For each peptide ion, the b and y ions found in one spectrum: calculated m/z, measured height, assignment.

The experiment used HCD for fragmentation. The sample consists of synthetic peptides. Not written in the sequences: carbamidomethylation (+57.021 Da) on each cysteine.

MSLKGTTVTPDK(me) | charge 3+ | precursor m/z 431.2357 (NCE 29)
161.128 35 y1+
187.108 15 y3++
219.080 8 b2+
237.632 11 y4++
276.155 16 y2+
373.208 100 y3+
388.213 2 y7++
460.250 8 b9++
474.256 84 y4+
480.772 43 y9++
517.280 2 b5+
537.314 9 y10++
566.289 1 b11++
573.324 17 y5+
580.830 44 y11++
618.328 5 b6+
674.372 11 y6+
719.376 28 b7+
775.420 7 y7+
818.444 10 b8+
832.441 42 y8+
960.536 9 y9+

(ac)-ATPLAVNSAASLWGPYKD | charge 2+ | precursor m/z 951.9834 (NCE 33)
215.103 8 b2+
262.140 36 y2+
312.155 36 b3+
425.239 69 b4+
496.277 78 b5+
522.256 35 y4+
579.277 100 y5+
595.345 28 b6+
709.388 2 b7+
765.357 50 y6+
796.420 8 b8+
844.936 9 y16++
878.441 13 y7+
938.494 4 b10+
965.473 22 y8+
1036.510 20 y9+
1107.547 17 y10+
1194.579 18 y11+
1308.622 45 y12+
1407.690 22 y13+
1478.727 19 y14+

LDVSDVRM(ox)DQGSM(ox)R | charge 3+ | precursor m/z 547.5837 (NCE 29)
175.119 2 y1+
229.118 49 b2+
328.187 5 b3+
415.219 2 b4+
466.208 5 y4+
506.719 5 y8++
556.253 46 y9++
594.266 11 y5+
613.766 23 y10++
616.782 2 b11++
657.282 95 y11++
706.816 100 y12++
764.330 80 y13++

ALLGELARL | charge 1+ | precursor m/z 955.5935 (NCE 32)
185.128 16 b2+
355.234 16 b4+
472.324 68 y4+
484.277 100 b5+
597.361 32 b6+
668.398 21 b7+
824.499 74 b8+

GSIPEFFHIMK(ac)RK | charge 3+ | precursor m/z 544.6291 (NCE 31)
359.226 2 y5++
427.755 4 y6++
473.319 2 y3+
501.289 4 y7++
574.823 19 y8++
604.360 7 y4+
639.345 14 y9++
687.871 100 y10++
717.444 7 y5+
744.413 3 y11++
854.503 9 y6+
1001.571 4 y7+
1148.640 4 y8+

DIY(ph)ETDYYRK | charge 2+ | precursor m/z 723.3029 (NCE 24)
147.113 6 y1+
229.118 21 b2+
303.214 11 y2+
466.277 18 y3+
472.148 41 b3+
601.191 20 b4+
609.247 100 y8++
629.341 40 y4+
650.250 3 b9++
665.789 38 y9++
702.238 8 b5+
744.367 24 y5+
817.265 14 b6+
845.415 39 y6+
974.458 36 y7+
980.328 4 b7+
1143.392 2 b8+
1217.487 58 y8+
1299.493 10 b9+